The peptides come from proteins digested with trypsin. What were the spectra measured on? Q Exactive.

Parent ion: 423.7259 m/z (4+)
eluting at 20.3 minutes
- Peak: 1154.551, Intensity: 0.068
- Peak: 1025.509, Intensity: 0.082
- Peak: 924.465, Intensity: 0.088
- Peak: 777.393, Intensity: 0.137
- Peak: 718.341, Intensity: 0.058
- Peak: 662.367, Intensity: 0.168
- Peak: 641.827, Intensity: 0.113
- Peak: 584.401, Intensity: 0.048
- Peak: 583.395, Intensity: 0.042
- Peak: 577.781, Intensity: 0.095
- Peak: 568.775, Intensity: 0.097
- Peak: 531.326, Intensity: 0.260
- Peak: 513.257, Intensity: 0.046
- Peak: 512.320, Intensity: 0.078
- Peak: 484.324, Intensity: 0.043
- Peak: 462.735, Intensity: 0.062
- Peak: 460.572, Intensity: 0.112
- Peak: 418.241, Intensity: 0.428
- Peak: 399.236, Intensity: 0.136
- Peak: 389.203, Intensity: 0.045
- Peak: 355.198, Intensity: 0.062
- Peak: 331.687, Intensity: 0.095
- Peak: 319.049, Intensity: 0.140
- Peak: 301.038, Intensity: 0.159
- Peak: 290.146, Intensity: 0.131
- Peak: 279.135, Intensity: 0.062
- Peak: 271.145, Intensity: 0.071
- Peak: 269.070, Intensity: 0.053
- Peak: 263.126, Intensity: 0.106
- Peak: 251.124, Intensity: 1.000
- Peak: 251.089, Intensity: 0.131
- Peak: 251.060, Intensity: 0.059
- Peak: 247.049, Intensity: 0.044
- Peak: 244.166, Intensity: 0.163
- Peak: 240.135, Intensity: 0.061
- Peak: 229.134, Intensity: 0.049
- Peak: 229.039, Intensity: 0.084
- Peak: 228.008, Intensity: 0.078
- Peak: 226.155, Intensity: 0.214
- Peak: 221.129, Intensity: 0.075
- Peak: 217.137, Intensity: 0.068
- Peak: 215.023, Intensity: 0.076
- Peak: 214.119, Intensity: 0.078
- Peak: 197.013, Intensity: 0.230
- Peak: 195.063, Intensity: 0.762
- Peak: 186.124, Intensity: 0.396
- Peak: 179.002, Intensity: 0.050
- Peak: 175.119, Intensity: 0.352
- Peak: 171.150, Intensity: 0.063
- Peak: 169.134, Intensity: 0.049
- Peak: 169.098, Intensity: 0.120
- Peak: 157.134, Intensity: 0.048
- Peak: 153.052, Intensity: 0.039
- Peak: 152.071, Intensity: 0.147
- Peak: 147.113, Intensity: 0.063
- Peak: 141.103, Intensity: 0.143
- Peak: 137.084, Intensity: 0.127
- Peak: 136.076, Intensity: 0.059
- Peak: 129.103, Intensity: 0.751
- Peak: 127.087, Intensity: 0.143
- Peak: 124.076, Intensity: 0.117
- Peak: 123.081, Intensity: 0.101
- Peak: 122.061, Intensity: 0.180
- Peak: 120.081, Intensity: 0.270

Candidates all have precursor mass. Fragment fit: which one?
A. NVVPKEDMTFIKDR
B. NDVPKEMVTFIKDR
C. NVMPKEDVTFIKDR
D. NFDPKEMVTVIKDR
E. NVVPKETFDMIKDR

E: NVVPKETFDMIKDR. Matched ions (b and y): 11 for A, 4 for B, 5 for C, 4 for D and 17 for E.

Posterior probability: 99%
Peak identities: y(1) at 175.119, y(2) at 290.146, y(3) at 418.241, y(4) at 531.326, y(5) at 662.367, y(5)^2+ at 331.687, y(6) at 777.393, y(6)^2+ at 389.203, y(7) at 924.465, y(7)^2+ at 462.735, y(8) at 1025.509, y(8)^2+ at 513.257, y(9) at 1154.551, y(9)^2+ at 577.781, y(10)^2+ at 641.827, y(11)^3+ at 460.572, b(2) at 214.119, y(9)-H2O^2+ at 568.775, a(2) at 186.124, int. PKE at 355.198, int. PKETFD at 718.341, immonium F at 120.081